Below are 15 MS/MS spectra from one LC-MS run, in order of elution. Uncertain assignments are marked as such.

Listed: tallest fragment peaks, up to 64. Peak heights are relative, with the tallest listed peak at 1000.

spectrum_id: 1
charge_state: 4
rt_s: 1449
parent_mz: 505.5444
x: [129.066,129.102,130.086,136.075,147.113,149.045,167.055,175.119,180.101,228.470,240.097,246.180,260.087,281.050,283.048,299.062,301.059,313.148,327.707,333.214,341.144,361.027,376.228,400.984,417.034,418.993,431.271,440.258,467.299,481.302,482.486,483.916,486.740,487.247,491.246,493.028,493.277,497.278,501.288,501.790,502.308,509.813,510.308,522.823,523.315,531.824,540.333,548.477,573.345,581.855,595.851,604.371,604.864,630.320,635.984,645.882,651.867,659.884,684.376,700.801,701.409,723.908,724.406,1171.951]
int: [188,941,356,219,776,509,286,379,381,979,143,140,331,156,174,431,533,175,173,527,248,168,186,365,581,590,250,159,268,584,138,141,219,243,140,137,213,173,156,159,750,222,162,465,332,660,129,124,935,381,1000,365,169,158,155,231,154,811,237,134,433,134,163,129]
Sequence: RVIERPPLTQQQAAQKR
Match probability: 0.99
Not ruled out: nothing close
Peak assignments: y1 +R (175.119) | y3 +QK (431.271) | y4 +A (502.308) | y5 +A (573.345) | y6 +Q (701.409) | b5^2 (327.707) | b6^2 +P (376.228) | b8^2 +PL (481.302) | b9^2 +T (531.824) | b10^2 +Q (595.851) | b11^2 +Q (659.884) | b11^3 (440.258) | b12^2 +Q (723.908) | y6-NH3 (684.376) | b9-H2O^2 (522.823) | b9-NH3^2 (523.315) | precursor-NH3^4 (501.288) | b12^2 iso1 (724.406)

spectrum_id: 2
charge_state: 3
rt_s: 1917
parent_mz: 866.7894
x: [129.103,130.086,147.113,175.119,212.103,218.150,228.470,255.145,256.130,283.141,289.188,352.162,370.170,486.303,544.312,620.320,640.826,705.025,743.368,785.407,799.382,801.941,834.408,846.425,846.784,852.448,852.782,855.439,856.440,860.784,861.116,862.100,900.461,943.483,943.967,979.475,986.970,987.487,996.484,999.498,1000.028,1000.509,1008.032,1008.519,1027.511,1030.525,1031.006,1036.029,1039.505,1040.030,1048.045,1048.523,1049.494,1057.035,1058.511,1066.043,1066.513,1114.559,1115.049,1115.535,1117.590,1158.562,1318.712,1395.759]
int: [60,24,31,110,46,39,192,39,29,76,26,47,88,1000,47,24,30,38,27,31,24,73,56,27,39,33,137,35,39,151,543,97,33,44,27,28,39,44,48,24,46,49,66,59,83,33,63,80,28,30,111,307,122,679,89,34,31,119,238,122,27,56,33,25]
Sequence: AREEGRAPEQRPAPNAAPVDPTLR
Match probability: 0.60
Not ruled out: nothing close
Peak assignments: y1 +R (175.119) | y4 +PTL (486.303) | y13 (1318.712) | y15^2 +QR (801.941) | b9 (996.484) | b11^2 +QR (640.826) | b20^2 (1057.035) | b20-NH3^2 (1048.523) | precursor-H2O^3 (860.784) | precursor-NH3^3 (861.116) | internal PN (212.103) | internal APN (283.141)

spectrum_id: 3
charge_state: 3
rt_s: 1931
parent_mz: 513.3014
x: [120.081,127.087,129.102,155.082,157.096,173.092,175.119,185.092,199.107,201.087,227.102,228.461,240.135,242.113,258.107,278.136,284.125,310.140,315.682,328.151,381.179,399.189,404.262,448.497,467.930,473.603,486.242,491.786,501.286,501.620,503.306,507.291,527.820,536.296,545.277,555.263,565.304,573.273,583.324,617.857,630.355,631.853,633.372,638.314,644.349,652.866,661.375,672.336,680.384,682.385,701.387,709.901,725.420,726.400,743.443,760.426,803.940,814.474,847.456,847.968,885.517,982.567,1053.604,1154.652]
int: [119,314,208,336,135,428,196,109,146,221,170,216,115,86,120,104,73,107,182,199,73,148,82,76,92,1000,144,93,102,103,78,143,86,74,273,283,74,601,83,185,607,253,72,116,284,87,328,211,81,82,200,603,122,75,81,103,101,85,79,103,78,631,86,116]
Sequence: AGGAARPVSLREVVR
Match probability: 0.90
Not ruled out: nothing close
Peak assignments: y1 +R (175.119) | y9^2 (527.820) | b8 (680.384) | b12^2 (583.324) | b14^2 +VV (682.385) | y14-NH3^2 (725.420) | precursor-H2O^3 (507.291)
Likely also present: RNTNSVPETAPAAIPETKR, 4+, precursor 513.78. Ions: y3 (404.262) | b4 (486.242) | b5 (573.273) | y5 (630.355) | y6 (743.443) | y7 (814.474) | y8 (885.517) | y9 (982.567) | y10 (1053.604) | y11 (1154.652)

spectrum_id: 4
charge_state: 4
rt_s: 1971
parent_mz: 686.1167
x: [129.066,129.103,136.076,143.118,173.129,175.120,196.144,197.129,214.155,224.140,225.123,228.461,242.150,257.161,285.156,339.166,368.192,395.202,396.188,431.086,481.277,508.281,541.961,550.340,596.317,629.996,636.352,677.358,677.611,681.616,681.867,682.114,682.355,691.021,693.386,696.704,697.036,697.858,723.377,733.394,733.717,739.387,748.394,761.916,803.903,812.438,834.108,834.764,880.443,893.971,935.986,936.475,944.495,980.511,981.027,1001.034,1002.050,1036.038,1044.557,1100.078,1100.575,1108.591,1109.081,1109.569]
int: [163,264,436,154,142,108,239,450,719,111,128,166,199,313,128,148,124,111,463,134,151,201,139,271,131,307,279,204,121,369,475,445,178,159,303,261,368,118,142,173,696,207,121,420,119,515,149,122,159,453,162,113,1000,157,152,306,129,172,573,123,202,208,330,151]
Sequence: QIGGGIQSITYTHNGDISRKPNTRK
Match probability: 0.90
Not ruled out: nothing close
Peak assignments: y9^2 (550.340) | y12^2 +NGD (693.386) | y13^2 +H (761.916) | y13^3 (508.281) | y14^2 +T (812.438) | y14^3 (541.961) | y15^2 +Y (893.971) | y15^3 (596.317) | y16^2 +T (944.495) | y16^3 (629.996) | y17^2 +I (1001.034) | y18^2 +S (1044.557) | y18^3 (696.704) | y19^2 +Q (1108.591) | y19^3 (739.387) | y23^3 (834.108) | b2 +QI (242.150) | y1-H2O (129.103) | y16-NH3^2 (935.986) | y18-NH3^2 (1036.038) | y19-NH3^2 (1100.078) | b2-H2O (224.140) | b2-NH3 (225.123) | b4-NH3 (339.166) | b5-H2O (395.202) | b5-NH3 (396.188) | b8-H2O (723.377) | b11-H2O (1100.575) | a2 (214.155) | precursor-H2O^4 (681.616) | precursor-NH3^4 (681.867) | internal IGGG (285.156) | immonium Y (136.076) | precursor-NH3^4 iso1 (682.114) | y18^3 iso1 (697.036)

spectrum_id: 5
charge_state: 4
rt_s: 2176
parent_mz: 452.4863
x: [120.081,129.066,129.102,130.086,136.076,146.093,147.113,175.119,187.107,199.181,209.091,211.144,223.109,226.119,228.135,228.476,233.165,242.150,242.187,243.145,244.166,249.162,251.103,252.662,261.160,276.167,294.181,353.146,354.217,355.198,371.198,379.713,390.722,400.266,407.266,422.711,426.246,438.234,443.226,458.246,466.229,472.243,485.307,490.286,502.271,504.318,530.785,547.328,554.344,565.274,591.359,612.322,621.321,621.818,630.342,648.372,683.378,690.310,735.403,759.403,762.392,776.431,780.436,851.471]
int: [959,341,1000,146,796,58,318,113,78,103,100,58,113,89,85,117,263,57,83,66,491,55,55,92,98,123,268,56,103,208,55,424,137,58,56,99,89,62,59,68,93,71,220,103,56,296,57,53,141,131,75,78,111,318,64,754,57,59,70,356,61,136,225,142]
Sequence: NKEATGKDVESYLQPK
Match probability: 0.99
Not ruled out: nothing close
Peak assignments: y1 +K (147.113) | y2 +P (244.166) | y4 +LQ (485.307) | y5 +Y (648.372) | y6 +S (735.403) | b2 +NK (243.145) | b4 +EA (443.226) | b8^2 (422.711) | b9^2 +V (472.243) | y1-H2O (129.102) | y1-NH3 (130.086) | y3-NH3 (355.198) | b2-NH3 (226.119) | immonium Y (136.076)
Likely also present: FLIKAPEGPPRK, 3+, precursor 451.61. Ions: b2 (261.160) | y3 (400.266) | y5 (554.344) | y7 (780.436) | y8 (851.471)

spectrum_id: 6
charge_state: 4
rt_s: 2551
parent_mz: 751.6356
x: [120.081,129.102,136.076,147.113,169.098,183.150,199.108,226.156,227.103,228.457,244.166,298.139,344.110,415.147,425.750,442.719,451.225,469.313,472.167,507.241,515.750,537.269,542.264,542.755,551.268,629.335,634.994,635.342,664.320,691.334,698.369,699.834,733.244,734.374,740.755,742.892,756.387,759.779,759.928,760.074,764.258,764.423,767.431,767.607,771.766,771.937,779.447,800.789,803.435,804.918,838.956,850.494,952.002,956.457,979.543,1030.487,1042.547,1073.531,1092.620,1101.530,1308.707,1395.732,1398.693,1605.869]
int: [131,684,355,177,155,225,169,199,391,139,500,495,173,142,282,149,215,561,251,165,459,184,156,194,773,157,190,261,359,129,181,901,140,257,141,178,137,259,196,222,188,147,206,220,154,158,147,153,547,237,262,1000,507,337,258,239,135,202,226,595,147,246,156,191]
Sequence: KTRQDGSQEAPEAPLSSELEPFHPKPK
Match probability: 0.99
Not ruled out: nothing close
Peak assignments: y1 +K (147.113) | y2 +P (244.166) | y4 +PK (469.313) | y7 +PFH (850.494) | y7^2 (425.750) | y8 +E (979.543) | y9 +L (1092.620) | y11 +SE (1308.707) | y12 +S (1395.732) | y12^2 (698.369) | y14 +PL (1605.869) | y14^2 (803.435) | y15^2 +A (838.956) | y17^2 +PE (952.002) | y17^3 (634.994) | b5 (629.335) | b8^2 +GSQ (451.225) | b9 +E (1030.487) | b9^2 (515.750) | b10 +A (1101.530) | b10^2 (551.268) | b12^2 +PE (664.320) | b13^2 +A (699.834) | b18^2 (956.457) | y1-H2O (129.102) | y2-H2O (226.156) | b8-NH3^2 (442.719) | b9-NH3^2 (507.241) | b10-H2O^2 (542.264) | b10-NH3^2 (542.755) | a10 (1073.531) | internal AP (169.098) | internal PE-CO (199.108) | internal PE (227.103) | internal EAP (298.139) | immonium F (120.081)

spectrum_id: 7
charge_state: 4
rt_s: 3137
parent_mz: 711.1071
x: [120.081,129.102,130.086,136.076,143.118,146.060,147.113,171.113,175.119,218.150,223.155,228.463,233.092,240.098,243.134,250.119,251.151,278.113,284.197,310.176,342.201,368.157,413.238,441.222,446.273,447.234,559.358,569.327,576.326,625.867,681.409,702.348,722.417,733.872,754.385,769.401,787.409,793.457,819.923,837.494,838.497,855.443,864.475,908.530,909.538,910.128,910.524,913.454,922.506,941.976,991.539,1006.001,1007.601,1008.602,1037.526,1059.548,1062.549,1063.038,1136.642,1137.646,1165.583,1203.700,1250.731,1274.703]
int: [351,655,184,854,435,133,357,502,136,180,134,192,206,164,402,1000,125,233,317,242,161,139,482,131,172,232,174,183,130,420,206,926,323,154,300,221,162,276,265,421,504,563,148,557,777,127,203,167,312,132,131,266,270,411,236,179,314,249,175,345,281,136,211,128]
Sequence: NYGFVHIEDKTAAEDAIRNLHHYK
Match probability: 0.99
Not ruled out: nothing close
Peak assignments: y1 +K (147.113) | y2 +Y (310.176) | y3 +H (447.234) | y9^2 (576.326) | y12^2 +AED (733.872) | y13^2 +A (769.401) | y14^2 +T (819.923) | y17^2 +EDK (1006.001) | y18^2 +I (1062.549) | y19^3 +H (754.385) | y20^3 +V (787.409) | y22^3 +GF (855.443) | b2 +NY (278.113) | y1-H2O (129.102) | y1-NH3 (130.086) | a2 (250.119) | internal GFVH (441.222) | immonium F (120.081) | immonium Y (136.076)

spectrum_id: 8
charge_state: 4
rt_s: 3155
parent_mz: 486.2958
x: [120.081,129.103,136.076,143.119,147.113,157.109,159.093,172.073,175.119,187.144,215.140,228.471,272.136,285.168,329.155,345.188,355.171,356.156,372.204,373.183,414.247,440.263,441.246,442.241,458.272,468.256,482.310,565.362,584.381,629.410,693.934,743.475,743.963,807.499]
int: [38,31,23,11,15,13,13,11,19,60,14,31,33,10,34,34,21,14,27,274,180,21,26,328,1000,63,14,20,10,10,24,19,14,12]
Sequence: TLNGAVEKPRPLALPLPR
Match probability: 0.90
Not ruled out: nothing close
Peak assignments: y1 +R (175.119) | y4 +PLP (482.310) | y10^2 (565.362) | y11^2 +K (629.410) | y12^2 +E (693.934) | y13^2 +V (743.475) | y15^2 +GA (807.499) | b2 +TL (215.140) | y1-H2O (157.109) | a2 (187.144)

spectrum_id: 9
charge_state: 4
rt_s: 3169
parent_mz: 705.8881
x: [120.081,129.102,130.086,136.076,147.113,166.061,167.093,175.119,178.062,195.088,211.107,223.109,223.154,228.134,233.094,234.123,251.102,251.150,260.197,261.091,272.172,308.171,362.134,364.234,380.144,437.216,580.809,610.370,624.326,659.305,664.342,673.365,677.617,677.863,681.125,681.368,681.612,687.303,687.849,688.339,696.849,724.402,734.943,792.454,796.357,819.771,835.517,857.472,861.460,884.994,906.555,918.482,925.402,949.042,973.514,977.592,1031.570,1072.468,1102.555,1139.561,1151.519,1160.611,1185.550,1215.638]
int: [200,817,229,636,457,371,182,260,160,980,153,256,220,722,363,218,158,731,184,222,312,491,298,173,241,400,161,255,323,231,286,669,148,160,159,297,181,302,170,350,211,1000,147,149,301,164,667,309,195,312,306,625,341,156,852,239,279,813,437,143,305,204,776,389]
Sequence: IHIGENPYKNADGLIAHAAPKPPQLR
Match probability: 0.90
Not ruled out: nothing close
Peak assignments: y1 +R (175.119) | y5 (610.370) | y7 +PK (835.517) | y8 +A (906.555) | y9 +A (977.592) | y14^2 (734.943) | y15^2 +D (792.454) | y17^2 +NA (884.994) | y18^2 +K (949.042) | y23^3 (819.771) | y24^3 +I (857.472) | y25^4 +H (677.617) | b2 +IH (251.150) | b3 +I (364.234) | b6 +GEN (664.342) | a2 (223.154) | internal HIG (308.171) | internal HIGE (437.216) | immonium Y (136.076) | y25^4 iso1 (677.863)
Likely also present: VQIFEYNENTR, 2+, precursor 706.84. Ions: b2 (228.134) | y6 (796.357) | y7 (925.402) | y8 (1072.468) | y9 (1185.550)

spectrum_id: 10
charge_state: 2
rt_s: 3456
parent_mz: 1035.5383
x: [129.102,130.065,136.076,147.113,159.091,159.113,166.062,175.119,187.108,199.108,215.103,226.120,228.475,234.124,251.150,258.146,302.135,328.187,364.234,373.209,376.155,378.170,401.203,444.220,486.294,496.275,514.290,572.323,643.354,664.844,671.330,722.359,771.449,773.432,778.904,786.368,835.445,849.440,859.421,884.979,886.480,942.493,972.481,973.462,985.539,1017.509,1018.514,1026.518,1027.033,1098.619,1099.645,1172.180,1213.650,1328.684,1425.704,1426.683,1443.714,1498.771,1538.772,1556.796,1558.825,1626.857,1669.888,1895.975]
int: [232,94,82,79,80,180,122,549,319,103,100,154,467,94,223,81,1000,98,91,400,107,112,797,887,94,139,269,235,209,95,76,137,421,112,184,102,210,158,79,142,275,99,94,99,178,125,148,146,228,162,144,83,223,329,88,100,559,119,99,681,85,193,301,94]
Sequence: SVDVILDDDLVDKAKPGDR
Match probability: 0.99
Not ruled out: nothing close
Peak assignments: y1 +R (175.119) | y4 +PGD (444.220) | y5 +K (572.323) | y6 +A (643.354) | y7 +K (771.449) | y8 +D (886.480) | y9 +V (985.539) | y10 +L (1098.619) | y11 +D (1213.650) | y12 +D (1328.684) | y12^2 (664.844) | y13 +D (1443.714) | y13^2 (722.359) | y14 +L (1556.796) | y14^2 (778.904) | y15 +I (1669.888) | y15^2 (835.445) | y16^2 +V (884.979) | y17^2 +D (942.493) | b2 +SV (187.108) | b3 +D (302.135) | b4 +V (401.203) | b5 +I (514.290) | b14 (1498.771) | b15 +K (1626.857) | b18 +PGD (1895.975) | y13-H2O (1425.704) | y13-NH3 (1426.683) | y14-H2O (1538.772) | b5-H2O (496.275) | a2 (159.113) | a4 (373.209) | a5 (486.294) | precursor-NH3^2 (1027.033) | internal VD (215.103) | internal DVI (328.187)

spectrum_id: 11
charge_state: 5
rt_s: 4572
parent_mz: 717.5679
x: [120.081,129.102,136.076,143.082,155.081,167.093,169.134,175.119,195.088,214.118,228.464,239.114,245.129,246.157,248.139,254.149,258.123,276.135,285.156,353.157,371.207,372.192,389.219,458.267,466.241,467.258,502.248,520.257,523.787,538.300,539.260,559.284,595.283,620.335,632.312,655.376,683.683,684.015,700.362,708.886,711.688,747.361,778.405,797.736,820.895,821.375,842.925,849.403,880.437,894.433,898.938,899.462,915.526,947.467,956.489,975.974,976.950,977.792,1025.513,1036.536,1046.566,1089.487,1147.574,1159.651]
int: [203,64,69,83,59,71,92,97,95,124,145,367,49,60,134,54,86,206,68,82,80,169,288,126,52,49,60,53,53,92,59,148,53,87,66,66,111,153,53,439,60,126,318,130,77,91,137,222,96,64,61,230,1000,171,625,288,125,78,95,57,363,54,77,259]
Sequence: AAAAATVVPPMVGGPPFVGPVGFGPGDRSHLDSPEAR
Match probability: 0.90
Not ruled out: nothing close
Peak assignments: y1 +R (175.119) | y2 +A (246.157) | y5 +SPE (559.284) | y14^2 (747.361) | y15^2 +F (820.895) | y16^2 +G (849.403) | y17^2 +V (898.938) | y18^2 +P (947.467) | y19^2 +G (975.974) | y20^2 +V (1025.513) | y20^3 (684.015) | y22^2 +PF (1147.574) | y23^3 +P (797.736) | b2 +AA (143.082) | b3 +A (214.118) | b4 +A (285.156) | b8 (655.376) | b7-H2O (538.300) | internal VGP (254.149) | immonium F (120.081)
Likely also present: QFIMPVVSAISSR, 2+, precursor 717.89. Ions: b2 (276.135) | b3 (389.219) | b4 (520.257) | y6 (620.335) | y9 (915.526) | y10 (1046.566) | y11 (1159.651)

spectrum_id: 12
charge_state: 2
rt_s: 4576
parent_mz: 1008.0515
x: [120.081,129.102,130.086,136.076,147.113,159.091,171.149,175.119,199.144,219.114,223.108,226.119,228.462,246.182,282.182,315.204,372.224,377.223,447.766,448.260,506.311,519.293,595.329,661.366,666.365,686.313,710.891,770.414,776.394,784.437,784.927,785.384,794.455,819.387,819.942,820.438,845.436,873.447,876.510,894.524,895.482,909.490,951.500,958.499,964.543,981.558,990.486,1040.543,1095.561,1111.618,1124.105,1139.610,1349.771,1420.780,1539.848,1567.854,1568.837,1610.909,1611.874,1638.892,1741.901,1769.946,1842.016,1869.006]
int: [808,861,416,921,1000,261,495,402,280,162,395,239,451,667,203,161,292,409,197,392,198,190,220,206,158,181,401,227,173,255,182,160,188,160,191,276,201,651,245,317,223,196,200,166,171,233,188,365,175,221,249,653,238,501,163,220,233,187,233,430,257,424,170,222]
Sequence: VVNDEEVVRVPLAFAMVK
Match probability: 0.99
Not ruled out: nothing close
Peak assignments: y1 +K (147.113) | y2 +V (246.182) | y3 +M (377.223) | y4 +A (448.260) | y5 +F (595.329) | y6 +A (666.365) | y8 +PL (876.510) | y14^2 (794.455) | b2 +VV (199.144) | b9 (1040.543) | b10 +V (1139.610) | b13 +PLA (1420.780) | b13^2 (710.891) | b14 +F (1567.854) | b14^2 (784.437) | b15 +A (1638.892) | b15^2 (819.942) | b16 +M (1769.946) | b17 +V (1869.006) | y1-H2O (129.102) | y1-NH3 (130.086) | a2 (171.149) | a10 (1111.618) | a14 (1539.848) | internal AF (219.114) | internal PLA (282.182) | immonium F (120.081) | b15^2 iso1 (820.438)

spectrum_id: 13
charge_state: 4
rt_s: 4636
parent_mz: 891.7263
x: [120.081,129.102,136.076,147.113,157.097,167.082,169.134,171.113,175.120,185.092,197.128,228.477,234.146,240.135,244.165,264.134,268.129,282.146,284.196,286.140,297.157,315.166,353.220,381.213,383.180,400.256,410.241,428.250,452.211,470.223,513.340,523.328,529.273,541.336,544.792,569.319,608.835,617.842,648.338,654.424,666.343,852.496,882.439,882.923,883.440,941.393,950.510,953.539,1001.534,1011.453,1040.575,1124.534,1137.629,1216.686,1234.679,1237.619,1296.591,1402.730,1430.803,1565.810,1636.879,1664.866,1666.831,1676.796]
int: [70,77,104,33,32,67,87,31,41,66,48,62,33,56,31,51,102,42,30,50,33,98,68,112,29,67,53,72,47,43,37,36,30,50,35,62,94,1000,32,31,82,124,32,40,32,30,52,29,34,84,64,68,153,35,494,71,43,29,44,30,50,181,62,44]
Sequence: GSLGILLGGDYRAEYVPSTPSPVPPSTPLLSAHSK
Match probability: 0.90
Not ruled out: nothing close
Peak assignments: y1 +K (147.113) | y2 +S (234.146) | y5 +SAH (529.273) | y8 +PLL (852.496) | y9 +T (953.539) | y10 +S (1040.575) | y11 +P (1137.629) | y11^2 (569.319) | y12 +P (1234.679) | y12^2 (617.842) | y14 +PV (1430.803) | y19^2 (950.510) | b4 (315.166) | b5 +I (428.250) | b6 +L (541.336) | b7 +L (654.424) | b14 (1402.730) | b15 +Y (1565.810) | b16 +V (1664.866) | y1-H2O (129.102) | y12-H2O^2 (608.835) | b3-H2O (240.135) | b4-H2O (297.157) | b5-H2O (410.241) | b6-H2O (523.328) | a5 (400.256) | a6 (513.340) | a16 (1636.879) | internal PS-CO (157.097) | internal PS-H2O (167.082) | internal VP-CO (169.134) | internal LG (171.113) | internal PS (185.092) | internal VP (197.128) | internal PSP-H2O (264.134) | internal PST-H2O (268.129) | internal PSP (282.146) | internal LGI (284.196) | internal PST (286.140) | internal PSPV (381.213) | internal PSTPS (470.223) | immonium Y (136.076)

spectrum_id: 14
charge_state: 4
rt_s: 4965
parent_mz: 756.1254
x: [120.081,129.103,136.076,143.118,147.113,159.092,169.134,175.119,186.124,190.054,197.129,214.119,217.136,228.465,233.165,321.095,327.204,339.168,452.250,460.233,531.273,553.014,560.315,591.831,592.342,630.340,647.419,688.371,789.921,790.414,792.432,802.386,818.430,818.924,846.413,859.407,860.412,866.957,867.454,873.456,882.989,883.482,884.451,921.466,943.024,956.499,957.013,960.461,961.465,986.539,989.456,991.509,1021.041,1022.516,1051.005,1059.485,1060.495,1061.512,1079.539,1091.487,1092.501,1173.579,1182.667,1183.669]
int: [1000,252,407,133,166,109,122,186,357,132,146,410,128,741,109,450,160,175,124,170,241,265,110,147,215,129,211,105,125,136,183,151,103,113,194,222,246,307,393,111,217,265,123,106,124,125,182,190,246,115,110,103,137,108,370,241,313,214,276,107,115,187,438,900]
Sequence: (pyro)-QLFLDAIHPTEAIFSEDRNTMEPVHK
Match probability: 0.60
Not ruled out: nothing close
Peak assignments: y1 +K (147.113) | y18^2 (1051.005) | y22^3 (846.413) | b14^2 (790.414) | y1-H2O (129.103) | a2 (197.129) | immonium F (120.081)

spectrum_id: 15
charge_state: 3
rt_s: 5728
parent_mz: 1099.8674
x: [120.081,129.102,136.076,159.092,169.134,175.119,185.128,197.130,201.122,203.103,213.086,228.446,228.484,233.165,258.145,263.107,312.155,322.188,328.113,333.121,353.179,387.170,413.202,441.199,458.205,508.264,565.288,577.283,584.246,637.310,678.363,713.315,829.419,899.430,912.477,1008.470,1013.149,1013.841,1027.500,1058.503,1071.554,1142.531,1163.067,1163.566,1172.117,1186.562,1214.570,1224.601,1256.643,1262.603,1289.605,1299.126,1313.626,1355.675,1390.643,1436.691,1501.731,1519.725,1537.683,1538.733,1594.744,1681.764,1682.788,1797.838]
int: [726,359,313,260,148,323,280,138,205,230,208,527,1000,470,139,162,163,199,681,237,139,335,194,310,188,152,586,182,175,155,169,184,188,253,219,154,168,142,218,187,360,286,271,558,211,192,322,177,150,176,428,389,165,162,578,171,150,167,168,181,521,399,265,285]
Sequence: FLPDDIGQSPIVSMPDGDKVDLEAFSEFTK
Match probability: 0.90
Not ruled out: nothing close
Peak assignments: y7 (829.419) | y9 +LE (1071.554) | y10 +D (1186.562) | y16 (1797.838) | y16^2 (899.430) | y18^2 +SM (1008.470) | y21^2 +PIV (1163.067) | y24^2 +GQS (1299.126) | y25^2 +I (1355.675) | y28^3 +PDD (1013.149) | y1-H2O (129.102) | y15-H2O (1682.788) | a2 (233.165) | internal PDD (328.113) | internal LPDD (441.199) | immonium F (120.081) | y21^2 iso1 (1163.566)

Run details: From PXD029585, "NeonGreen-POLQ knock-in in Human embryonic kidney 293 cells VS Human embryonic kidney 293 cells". The sample under study is from Homo sapiens. Conditions of this sample: strain: HEK-293T; material: nuclear extract; extract: mNeonGreen-Trap immunoprecipitation. Digested with trypsin. Instrument used: Orbitrap Exploris 480. Fragmentation used: HCD.